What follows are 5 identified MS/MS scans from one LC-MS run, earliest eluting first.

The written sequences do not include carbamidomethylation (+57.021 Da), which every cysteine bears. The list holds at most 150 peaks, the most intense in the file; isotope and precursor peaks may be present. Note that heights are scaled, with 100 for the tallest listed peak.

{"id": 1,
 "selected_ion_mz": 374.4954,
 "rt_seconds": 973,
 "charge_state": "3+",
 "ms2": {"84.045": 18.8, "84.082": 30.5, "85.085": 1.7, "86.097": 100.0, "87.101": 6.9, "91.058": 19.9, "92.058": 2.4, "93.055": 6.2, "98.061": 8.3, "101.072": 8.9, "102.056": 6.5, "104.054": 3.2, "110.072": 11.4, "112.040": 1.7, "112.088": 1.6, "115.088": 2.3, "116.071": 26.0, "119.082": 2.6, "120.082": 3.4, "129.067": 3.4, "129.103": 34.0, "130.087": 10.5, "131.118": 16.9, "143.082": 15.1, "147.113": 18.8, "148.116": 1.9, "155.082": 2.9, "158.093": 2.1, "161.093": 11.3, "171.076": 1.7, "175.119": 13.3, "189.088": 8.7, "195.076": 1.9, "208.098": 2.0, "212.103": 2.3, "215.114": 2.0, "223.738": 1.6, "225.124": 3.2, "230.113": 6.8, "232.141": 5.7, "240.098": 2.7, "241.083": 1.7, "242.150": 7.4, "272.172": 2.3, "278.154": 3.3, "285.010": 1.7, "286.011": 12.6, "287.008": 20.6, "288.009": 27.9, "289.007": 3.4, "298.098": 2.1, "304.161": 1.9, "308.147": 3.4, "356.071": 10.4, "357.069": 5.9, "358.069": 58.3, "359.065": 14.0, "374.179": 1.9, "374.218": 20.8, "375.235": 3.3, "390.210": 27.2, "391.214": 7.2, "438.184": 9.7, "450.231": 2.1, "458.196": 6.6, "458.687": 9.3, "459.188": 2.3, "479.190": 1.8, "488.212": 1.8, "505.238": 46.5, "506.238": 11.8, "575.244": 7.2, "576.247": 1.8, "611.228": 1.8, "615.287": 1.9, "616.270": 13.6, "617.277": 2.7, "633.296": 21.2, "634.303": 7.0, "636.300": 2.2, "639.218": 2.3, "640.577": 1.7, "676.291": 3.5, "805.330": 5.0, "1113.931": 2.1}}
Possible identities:
1. STQETHCMK (0.90)
Elemental formula: C43H72N14O17S2 | Explained intensity: 26% | From protein: E3 ubiquitin-protein ligase TRIM21 (Trim21, Q62191) | Organism: Mus musculus | Measured neutral mass: 1120.464 Da
Fragment matches: 84.045 [imm E-H2O] | 84.082 [imm K-NH3] | 85.085 [imm K-NH3 13C] | 101.072 [imm Q] | 102.056 [imm E] | 104.054 [imm M] | 110.072 [imm H] | 129.103 [y1-H2O] | 130.087 [y1-NH3] | 147.113 [y1] | 148.116 [y1 13C] | 161.093 [a2] | 171.076 [b2-H2O] | 189.088 [b2] | 278.154 [y2] | 438.184 [y3] | 458.196 [y7-H2O++] | 458.687 [y7-NH3++] | 459.188 [y7-NH3++ 13C] | 575.244 [y4] | 576.247 [y4 13C] | 676.291 [y5] | 805.330 [y6]

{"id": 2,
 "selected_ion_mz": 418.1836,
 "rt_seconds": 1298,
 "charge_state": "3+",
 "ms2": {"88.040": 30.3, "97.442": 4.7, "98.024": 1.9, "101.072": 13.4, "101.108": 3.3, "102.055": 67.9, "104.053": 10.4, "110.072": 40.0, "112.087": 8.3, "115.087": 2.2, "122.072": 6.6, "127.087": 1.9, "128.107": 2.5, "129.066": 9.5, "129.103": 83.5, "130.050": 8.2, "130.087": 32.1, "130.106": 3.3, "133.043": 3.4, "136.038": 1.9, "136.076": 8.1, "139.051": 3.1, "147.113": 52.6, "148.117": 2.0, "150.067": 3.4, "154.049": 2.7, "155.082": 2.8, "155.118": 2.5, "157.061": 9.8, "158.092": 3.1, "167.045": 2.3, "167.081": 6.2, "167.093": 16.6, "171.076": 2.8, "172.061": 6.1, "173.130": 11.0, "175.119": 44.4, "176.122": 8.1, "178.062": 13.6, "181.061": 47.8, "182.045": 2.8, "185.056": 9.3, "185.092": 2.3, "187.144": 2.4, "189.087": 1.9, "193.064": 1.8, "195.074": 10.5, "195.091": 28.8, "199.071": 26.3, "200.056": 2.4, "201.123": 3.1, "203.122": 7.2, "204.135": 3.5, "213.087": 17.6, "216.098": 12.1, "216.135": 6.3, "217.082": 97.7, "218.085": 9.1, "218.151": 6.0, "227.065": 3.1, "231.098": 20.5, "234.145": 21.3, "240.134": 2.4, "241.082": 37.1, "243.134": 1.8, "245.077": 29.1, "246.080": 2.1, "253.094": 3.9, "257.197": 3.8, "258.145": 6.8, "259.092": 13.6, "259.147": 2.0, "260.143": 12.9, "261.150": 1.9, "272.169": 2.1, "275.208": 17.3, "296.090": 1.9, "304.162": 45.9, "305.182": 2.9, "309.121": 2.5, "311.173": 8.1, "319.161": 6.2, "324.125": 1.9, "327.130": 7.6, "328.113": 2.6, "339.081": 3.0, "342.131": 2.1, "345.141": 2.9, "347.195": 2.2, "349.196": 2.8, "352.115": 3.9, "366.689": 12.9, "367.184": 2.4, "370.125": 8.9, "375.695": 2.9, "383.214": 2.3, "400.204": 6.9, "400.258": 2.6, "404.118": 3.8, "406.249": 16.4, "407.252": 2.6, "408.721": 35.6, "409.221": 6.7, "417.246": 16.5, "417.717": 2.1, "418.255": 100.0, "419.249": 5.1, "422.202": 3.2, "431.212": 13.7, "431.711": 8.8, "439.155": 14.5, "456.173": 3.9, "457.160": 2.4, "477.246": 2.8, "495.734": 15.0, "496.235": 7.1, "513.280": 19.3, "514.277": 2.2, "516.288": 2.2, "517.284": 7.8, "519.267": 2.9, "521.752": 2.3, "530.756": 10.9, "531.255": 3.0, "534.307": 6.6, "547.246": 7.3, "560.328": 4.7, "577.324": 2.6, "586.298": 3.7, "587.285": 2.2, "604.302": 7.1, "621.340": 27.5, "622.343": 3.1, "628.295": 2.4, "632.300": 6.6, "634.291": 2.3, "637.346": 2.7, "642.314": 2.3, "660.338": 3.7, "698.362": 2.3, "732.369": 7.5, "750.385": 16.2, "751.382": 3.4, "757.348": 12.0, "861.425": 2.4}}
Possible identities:
1. DEEEESQMKK (0.99)
Elemental formula: C49H81N13O23S | Explained intensity: 40% | From protein: Drebrin (Dbn1, Q9QXS6) | Organism: Mus musculus | Measured neutral mass: 1251.529 Da
Fragment matches: 88.040 [a1] | 101.072 [imm Q] | 101.108 [imm K] | 102.055 [imm E] | 104.053 [imm M] | 129.103 [y1-H2O] | 130.087 [y1-NH3] | 130.106 [y1-H2O 13C] | 147.113 [y1] | 148.117 [y1 13C] | 217.082 [a2] | 218.085 [a2 13C] | 227.065 [b2-H2O] | 245.077 [b2] | 246.080 [b2 13C] | 257.197 [y2-H2O] | 275.208 [y2] | 311.173 [y5++] | 327.130 [int. ESQ-H2O] | 345.141 [int. ESQ] | 366.689 [y6-H2O++] | 367.184 [y6-NH3++] | 375.695 [y6++] | 406.249 [y3] | 407.252 [y3 13C] | 431.212 [y7-H2O++] | 431.711 [y7-H2O++ 13C] | 495.734 [y8-H2O++] | 496.235 [y8-H2O++ 13C] | 517.284 [y4-NH3] | 534.307 [y4] | 621.340 [y5] | 622.343 [y5 13C] | 732.369 [y6-H2O] | 750.385 [y6] | 751.382 [y6 13C]

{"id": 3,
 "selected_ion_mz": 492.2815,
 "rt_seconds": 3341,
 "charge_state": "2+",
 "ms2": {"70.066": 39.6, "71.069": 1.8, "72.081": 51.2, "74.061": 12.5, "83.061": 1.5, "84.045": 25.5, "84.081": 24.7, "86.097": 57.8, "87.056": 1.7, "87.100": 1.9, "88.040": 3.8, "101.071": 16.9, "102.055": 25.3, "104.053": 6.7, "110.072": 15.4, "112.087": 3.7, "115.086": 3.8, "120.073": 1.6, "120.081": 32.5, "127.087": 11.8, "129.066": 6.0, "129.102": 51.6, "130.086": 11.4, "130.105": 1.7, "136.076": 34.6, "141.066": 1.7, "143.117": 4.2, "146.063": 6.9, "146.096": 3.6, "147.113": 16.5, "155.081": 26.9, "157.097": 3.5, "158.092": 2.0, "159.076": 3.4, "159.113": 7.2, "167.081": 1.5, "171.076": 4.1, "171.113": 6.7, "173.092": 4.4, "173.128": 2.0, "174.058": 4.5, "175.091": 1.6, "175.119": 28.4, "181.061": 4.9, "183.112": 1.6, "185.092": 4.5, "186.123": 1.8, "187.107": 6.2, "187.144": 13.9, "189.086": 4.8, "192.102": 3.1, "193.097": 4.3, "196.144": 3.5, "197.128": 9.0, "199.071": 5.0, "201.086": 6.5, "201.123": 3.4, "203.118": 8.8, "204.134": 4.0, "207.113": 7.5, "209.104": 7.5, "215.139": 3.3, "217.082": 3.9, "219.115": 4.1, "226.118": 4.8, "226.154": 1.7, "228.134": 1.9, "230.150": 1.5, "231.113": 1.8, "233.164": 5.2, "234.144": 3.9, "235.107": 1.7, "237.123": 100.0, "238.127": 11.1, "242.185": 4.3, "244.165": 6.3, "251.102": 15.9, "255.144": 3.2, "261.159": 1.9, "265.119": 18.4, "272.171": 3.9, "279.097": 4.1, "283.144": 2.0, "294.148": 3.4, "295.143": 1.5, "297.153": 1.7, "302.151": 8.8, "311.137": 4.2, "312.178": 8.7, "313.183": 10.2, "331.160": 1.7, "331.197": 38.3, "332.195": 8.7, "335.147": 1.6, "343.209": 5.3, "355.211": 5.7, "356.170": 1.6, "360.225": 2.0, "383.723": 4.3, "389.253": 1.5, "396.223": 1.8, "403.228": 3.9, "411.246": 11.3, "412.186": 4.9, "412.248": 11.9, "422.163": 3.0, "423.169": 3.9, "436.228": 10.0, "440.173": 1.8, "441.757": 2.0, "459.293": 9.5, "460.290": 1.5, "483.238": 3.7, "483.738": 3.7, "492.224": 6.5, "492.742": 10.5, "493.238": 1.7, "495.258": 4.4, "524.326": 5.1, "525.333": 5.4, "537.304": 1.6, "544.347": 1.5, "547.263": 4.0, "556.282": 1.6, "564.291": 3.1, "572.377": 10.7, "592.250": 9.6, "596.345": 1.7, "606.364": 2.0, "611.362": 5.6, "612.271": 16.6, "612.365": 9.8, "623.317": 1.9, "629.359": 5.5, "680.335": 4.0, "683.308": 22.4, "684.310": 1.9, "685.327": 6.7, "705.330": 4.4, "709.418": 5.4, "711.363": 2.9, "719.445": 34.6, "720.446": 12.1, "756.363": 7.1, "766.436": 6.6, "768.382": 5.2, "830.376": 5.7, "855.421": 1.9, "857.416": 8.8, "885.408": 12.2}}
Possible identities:
1. TYFLKPSK (0.99)
Elemental formula: C48H74N10O12 | Explained intensity: 42% | From protein: Protein NipSnap homolog 3B (Nipsnap3b, Q9CQE1) | Organism: Mus musculus | Measured neutral mass: 982.548 Da
Fragment matches: 70.066 [imm P] | 71.069 [imm P 13C] | 74.061 [a1] | 84.081 [imm K-NH3] | 86.097 [imm L/I] | 87.100 [imm L/I 13C] | 120.081 [imm F] | 129.102 [y1-H2O] | 130.086 [y1-NH3] | 130.105 [y1-H2O 13C] | 136.076 [imm Y] | 147.113 [y1] | 230.150 [y4++] | 234.144 [y2] | 237.123 [a2] | 238.127 [a2 13C] | 265.119 [b2] | 313.183 [y3-H2O] | 331.197 [y3] | 360.225 [y6++] | 389.253 [int. FLK] | 412.186 [b3] | 441.757 [y7++] | 459.293 [y4] | 572.377 [y5] | 719.445 [y6] | 720.446 [y6 13C]

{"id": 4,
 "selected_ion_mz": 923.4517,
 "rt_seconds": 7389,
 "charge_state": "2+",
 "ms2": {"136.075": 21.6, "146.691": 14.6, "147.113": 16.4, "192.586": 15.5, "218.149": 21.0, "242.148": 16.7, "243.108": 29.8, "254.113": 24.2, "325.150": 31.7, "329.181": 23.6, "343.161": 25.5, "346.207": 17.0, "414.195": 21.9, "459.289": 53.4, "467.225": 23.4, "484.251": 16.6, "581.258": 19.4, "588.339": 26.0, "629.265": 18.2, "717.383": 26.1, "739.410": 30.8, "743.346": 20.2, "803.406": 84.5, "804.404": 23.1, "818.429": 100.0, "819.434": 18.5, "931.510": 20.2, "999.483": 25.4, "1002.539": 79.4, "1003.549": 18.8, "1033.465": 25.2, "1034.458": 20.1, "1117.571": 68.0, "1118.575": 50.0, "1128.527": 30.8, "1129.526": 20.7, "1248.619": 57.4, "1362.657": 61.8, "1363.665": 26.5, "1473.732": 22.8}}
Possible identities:
1. AGLNQNMDAITEELQAK (0.99)
Elemental formula: C76H128N22O29S | Explained intensity: 62% | From protein: Microtubule-actin cross-linking factor 1, isoforms 1/2/3/4 (Macf1, Q9QXZ0) | Organism: Mus musculus | Measured neutral mass: 1844.889 Da
Fragment matches: 147.113 [y1] | 218.149 [y2] | 242.148 [b3] | 243.108 [int. NQ] | 329.181 [y3-NH3] | 346.207 [y3] | 459.289 [y4] | 467.225 [b5-NH3] | 484.251 [b5] | 581.258 [b6-NH3] | 588.339 [y5] | 717.383 [y6] | 818.429 [y7] | 819.434 [y7 13C] | 931.510 [y8] | 1002.539 [y9] | 1003.549 [y9 13C] | 1117.571 [y10] | 1118.575 [y10 13C] | 1248.619 [y11] | 1362.657 [y12] | 1363.665 [y12 13C]
Further peaks fit a co-eluting peptide: AYHEQLSVAEITNACFEPANQM(+15.99)VK/3 at m/z 922.77, with 629.265 [b5] | 803.406 [y7] | 999.483 [b9] | 1128.527 [b10]

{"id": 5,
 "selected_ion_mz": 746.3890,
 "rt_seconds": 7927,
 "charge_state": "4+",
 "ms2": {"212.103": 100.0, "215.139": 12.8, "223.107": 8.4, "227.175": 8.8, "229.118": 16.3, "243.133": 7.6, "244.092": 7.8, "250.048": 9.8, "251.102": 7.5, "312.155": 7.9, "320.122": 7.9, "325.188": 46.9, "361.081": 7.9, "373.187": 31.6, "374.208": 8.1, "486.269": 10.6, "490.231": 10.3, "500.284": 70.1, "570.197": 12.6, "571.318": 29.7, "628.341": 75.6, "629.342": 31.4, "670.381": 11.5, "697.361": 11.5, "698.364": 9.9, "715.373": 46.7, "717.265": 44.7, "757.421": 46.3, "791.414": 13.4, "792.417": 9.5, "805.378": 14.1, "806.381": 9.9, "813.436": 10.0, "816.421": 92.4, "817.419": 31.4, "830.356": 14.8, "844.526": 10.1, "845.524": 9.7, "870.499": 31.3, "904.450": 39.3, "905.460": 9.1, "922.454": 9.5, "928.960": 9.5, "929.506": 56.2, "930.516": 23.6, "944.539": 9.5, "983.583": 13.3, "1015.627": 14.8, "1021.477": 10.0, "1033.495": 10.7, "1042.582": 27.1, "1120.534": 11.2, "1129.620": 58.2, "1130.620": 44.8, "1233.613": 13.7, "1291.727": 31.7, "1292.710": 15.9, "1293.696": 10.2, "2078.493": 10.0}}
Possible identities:
1. TSPNLPFQIKPSENHYSLLTSQPLDR (0.90)
Elemental formula: C133H208N36O42 | Explained intensity: 62% | From protein: Protocadherin gamma-C5 (Pcdhgc5, Q91XW9) | Organism: Mus musculus | Measured neutral mass: 2981.527 Da
Fragment matches: 212.103 [int. PN] | 215.139 [int. LT] | 223.107 [int. YS-CO] | 227.175 [int. LL] | 229.118 [int. LD] | 244.092 [int. EN] | 251.102 [int. YS] | 325.188 [int. PNL] | 373.187 [int. PFQ] | 486.269 [int. LPFQ] | 500.284 [y4] | 628.341 [y5] | 629.342 [y5 13C] | 697.361 [y6-H2O] | 698.364 [y6-H2O 13C] | 715.373 [y6] | 816.421 [y7] | 817.419 [y7 13C] | 928.960 [y16++] | 929.506 [y8] | 930.516 [y8 13C] | 1042.582 [y9] | 1129.620 [y10] | 1130.620 [y10 13C] | 1233.613 [b22-NH3++]

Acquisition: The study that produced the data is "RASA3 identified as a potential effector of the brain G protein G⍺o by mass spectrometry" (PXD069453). Origin (species): Mus musculus. Whole brain lysate pretreated with GDP or GTPγS; anti-Gαo or control IgG crosslinked-bead IP; short SDS-PAGE gel plug, in-gel trypsin digestion; nanoACQUITY UPLC C18, Q Exactive Plus DDA HCD. Conditions of this sample: material: whole brain lysate immunoprecipitate; treatment: anti-Gαo IP, GTPγS; dose: 100 µM nucleotide; extract: gel plug in-gel tryptic digest. Proteolytic enzyme: trypsin. Acquisition instrument: Q Exactive Plus.